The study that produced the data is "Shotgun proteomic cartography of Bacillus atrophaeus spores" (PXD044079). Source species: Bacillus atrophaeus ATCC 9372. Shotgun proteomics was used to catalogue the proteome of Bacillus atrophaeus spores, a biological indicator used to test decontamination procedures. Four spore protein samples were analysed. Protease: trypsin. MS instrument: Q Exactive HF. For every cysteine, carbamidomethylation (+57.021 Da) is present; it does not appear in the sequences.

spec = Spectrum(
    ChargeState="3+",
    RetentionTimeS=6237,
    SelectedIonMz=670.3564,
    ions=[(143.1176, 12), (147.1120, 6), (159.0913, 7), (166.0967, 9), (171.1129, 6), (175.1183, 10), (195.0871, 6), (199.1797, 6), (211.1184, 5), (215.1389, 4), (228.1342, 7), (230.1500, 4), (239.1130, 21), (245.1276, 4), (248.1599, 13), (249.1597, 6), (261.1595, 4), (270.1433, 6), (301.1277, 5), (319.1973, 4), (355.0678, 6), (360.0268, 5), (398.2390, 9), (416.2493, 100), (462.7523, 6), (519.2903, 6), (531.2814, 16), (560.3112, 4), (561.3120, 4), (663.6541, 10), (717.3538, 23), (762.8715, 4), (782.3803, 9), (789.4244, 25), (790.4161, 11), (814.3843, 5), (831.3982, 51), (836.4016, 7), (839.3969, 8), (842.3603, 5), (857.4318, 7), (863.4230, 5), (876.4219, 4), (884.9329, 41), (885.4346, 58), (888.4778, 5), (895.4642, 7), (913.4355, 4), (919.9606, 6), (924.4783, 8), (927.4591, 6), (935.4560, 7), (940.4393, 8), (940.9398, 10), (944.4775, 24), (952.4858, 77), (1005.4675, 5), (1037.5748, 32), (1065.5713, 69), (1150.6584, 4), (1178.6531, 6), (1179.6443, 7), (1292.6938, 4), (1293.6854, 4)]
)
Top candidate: GLIYRGEYIINWDPATK
Confidence: firm, 99%
PTMs: none | Molecular formula: C94H141N23O26 | Theoretical neutral mass: 2008.0418 Da | Precursor error: +2.8 ppm | Intensity explained: 61% | From protein: Valine--tRNA ligase (valS, A0ABN3ZE92) | Location: 170-186 | Organism: Bacillus atrophaeus | Observed mass: 2008.047 Da | Stretches of unproven order: G1-L2, Y4-E7
Identified fragments: 416.2493: y(4), 952.4858: b(8), 1065.5713: b(9), 831.3982: y(7), 1037.5748: a(9), 789.4244: b(7), 944.4775: y(8), 717.3538: y(6), 531.2814: y(5), 248.1599: y(2), 143.1176: a(2), 398.2390: y(4)-H2O, 228.1342: int. IN, 159.0913: imm(W), 935.4560: b(8)-NH3, 270.1433: int. PAT, 147.1120: y(1), 927.4591: y(8)-NH3, 1178.6531: b(10), 171.1129: b(2), 863.4230: y(14)++, 301.1277: int. NW, 319.1973: y(3), 1150.6584: a(10), 230.1500: y(2)-H2O, 1292.6938: b(11)